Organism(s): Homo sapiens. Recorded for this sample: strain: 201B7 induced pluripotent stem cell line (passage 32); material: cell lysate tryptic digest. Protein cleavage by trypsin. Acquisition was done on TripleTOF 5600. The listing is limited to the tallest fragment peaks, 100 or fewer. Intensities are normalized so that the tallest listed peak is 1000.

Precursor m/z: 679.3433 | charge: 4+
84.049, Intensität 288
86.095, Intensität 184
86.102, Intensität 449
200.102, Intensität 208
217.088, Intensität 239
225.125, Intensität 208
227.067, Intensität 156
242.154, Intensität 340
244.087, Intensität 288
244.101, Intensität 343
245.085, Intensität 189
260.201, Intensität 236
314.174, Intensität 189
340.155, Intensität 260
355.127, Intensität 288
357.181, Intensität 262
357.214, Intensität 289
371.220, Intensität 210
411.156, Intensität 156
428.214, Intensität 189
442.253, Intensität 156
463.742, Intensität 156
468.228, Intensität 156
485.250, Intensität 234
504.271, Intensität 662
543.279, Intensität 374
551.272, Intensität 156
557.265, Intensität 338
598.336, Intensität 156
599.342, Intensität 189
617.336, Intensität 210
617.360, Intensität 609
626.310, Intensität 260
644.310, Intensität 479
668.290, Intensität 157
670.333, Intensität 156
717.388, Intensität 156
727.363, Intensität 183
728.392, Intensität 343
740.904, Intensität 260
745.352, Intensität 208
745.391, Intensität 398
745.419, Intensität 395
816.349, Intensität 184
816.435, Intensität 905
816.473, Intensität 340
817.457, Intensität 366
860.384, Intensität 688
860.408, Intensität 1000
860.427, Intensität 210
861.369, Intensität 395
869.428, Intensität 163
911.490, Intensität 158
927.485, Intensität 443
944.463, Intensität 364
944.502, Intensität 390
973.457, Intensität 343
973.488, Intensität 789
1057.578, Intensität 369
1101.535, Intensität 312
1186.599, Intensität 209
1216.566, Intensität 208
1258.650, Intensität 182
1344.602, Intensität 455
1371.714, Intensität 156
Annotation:
860.408 → b(8)
816.435 → y(7)
973.488 → b(9)
504.271 → y(4)
617.360 → y(5)
1344.602 → b(12)
927.485 → y(8)-NH3
745.419 → y(6)
944.502 → y(8)
543.279 → b(5)
1057.578 → y(9)
728.392 → y(6)-NH3
1101.535 → b(10)
357.214 → b(3)
626.310 → b(6)-H2O
740.904 → y(13)-H2O^2
260.201 → y(2)
1216.566 → b(11)
200.102 → internal QA
428.214 → internal DQIA
599.342 → y(5)-H2O
314.174 → internal IAE
86.095 → imm L/I
727.363 → b(7)-H2O
463.742 → y(8)-H2O^2
551.272 → b(10)^2
Interpretation: KLDGETTDLQDQIAELQAQIDELK
Chance of being right: 0.99
Modified residues: none; Calculated monoisotopic mass: 2713.3658 Da; Mass error: -8.0 ppm; Explained intensity: 49%; From protein: Myosin-10 (MYH10, P35580); Position in protein: 1059-1082; Precursor neutral mass: 2713.344 Da; Stretches of unproven order: K1-D3, G4-E5, T6-D8, I13-E15, D21-E22, L23-K24